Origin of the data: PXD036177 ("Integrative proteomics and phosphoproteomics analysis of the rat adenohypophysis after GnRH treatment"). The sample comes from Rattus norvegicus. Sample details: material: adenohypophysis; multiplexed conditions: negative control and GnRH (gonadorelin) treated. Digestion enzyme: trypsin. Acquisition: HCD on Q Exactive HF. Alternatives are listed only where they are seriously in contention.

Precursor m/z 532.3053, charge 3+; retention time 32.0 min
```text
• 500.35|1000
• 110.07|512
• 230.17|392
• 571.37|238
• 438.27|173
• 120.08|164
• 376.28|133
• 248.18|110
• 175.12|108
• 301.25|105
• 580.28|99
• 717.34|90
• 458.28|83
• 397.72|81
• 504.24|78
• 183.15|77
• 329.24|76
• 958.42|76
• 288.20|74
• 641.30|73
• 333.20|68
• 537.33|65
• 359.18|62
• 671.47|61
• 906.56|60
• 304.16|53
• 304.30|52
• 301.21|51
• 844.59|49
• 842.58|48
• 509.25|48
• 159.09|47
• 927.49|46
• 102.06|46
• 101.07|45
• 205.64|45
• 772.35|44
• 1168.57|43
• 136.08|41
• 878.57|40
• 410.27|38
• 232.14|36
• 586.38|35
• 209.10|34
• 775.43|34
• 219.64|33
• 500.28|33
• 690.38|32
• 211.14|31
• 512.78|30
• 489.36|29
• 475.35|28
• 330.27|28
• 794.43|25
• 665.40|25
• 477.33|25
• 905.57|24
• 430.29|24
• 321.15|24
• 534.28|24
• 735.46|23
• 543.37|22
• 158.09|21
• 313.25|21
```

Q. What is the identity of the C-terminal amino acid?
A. It is arginine (R).

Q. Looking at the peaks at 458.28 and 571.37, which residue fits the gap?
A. Difference 113.09, in line with leucine or isoleucine (L/I) (residue mass 113.08).

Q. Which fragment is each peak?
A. y1 = 175.12, y4 = 509.25, y5 = 580.28, y6 = 717.34, y6++ = 359.18, y8 = 927.49, y9++ = 512.78, b2 = 458.28, b3 = 571.37, b6 = 878.57, y1-NH3 = 158.09, a2 = 430.29, a3 = 543.37, immonium E = 102.06, immonium H = 110.07, immonium Y = 136.08, tag ion = 230.17

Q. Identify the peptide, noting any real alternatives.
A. [TMT6plex]-EVLPPIHAYGNR
Assignment confidence: 95%

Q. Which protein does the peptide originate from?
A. Protein fem-1 homolog B (Fem1b, P0C6P7), residues 294 to 305.

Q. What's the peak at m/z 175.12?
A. Ion: y1. m/z: 175.12. Corresponds to the last residue (R), charge 1+.

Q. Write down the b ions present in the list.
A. b2, b3 and b6.

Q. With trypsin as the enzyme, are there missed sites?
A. It has none.